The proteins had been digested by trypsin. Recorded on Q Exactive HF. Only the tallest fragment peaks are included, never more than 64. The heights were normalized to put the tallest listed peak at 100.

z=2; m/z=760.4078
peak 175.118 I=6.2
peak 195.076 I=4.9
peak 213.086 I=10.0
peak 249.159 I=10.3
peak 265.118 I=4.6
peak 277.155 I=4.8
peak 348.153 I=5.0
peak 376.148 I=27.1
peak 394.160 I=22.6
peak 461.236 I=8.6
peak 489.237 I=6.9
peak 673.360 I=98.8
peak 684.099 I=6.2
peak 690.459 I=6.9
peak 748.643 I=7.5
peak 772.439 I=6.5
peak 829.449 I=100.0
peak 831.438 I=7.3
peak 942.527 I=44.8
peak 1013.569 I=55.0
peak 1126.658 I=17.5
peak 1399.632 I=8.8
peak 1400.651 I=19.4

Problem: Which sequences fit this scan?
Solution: ETYIALGVPATSAAR (0.99)

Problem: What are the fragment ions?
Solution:
* 175.118 = y1
* 213.086 = b2-H2O
* 249.159 = int(YI-CO)
* 265.118 = int(TY)
* 277.155 = int(YI)
* 376.148 = b3-H2O
* 394.160 = b3
* 489.237 = b4-H2O
* 673.360 = y7
* 829.449 = y9
* 942.527 = y10
* 1013.569 = y11
* 1126.658 = y12

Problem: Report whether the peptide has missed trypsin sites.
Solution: Missed sites: 0.

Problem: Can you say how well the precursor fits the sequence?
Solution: The error is -2.1 ppm, given a calculated m/z of 760.4094.